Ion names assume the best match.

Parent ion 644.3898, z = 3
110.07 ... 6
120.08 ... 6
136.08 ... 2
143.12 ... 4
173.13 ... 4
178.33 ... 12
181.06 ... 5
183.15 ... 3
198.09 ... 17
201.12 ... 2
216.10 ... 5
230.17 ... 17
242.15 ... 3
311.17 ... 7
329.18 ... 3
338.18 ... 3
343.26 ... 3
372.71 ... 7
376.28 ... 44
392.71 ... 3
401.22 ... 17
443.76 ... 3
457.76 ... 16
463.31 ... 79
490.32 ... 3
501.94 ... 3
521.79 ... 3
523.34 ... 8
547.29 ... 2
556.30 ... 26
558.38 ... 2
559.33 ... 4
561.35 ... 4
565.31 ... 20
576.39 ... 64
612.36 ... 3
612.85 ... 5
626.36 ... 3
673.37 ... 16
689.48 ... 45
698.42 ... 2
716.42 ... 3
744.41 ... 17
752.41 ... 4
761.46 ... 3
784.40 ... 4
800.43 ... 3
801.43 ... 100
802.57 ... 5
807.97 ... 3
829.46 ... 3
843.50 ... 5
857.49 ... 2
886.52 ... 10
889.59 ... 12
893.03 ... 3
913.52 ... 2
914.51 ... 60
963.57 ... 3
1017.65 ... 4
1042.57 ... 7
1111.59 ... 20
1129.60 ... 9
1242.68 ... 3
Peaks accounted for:
801.43  b6
463.31  y2
576.39  y3
914.51  b7
689.48  y4
376.28  y1
1111.59  b9-H2O
198.09  int. QS-H2O
744.41  b5
230.17  cleaved tag
673.37  b4
889.59  y6
886.52  a7
1129.60  b9
1042.57  b8
311.17  int. IQS-H2O
216.10  int. QS
802.57  y5
1017.65  y7
559.33  b3
173.13  int. SL-CO
784.40  b6-NH3
1242.68  b10
242.15  int. IQ
716.42  a5
329.18  int. IQS
343.26  b1
558.38  y3-H2O
201.12  int. SL
Likeliest peptide: [+229.1629]-LSENAGIQSLLLSK[+229.1629]
ID confidence: very strong, 99%
Not ruled out: none in contention
Calculated mass: 1930.1505 Da; Backbone bonds with an ion: 12 of 13; Protein match: Ankycorbin (RAI14, Q9P0K7); Observed mass: 1930.148 Da; Residues whose order the peaks leave open: S2-E3

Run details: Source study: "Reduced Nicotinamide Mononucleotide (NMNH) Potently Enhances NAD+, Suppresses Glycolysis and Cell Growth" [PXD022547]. Species: Homo sapiens. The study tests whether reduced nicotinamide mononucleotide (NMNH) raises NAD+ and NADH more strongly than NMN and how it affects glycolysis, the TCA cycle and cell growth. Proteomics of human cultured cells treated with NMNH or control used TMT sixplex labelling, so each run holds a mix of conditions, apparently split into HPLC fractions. Proteins extracted in 8 M urea, reduced, alkylated, trypsin digested 14 h, TMT sixplex labelled, pooled, desalted, HPLC fractionated; nano-LC-MS/MS on Orbitrap Fusion Lumos in data-dependent acquisition. Sample details: material: cultured cells. For digestion, trypsin was used. Spectra were acquired by HCD fragmentation; the instrument was Orbitrap Fusion Lumos.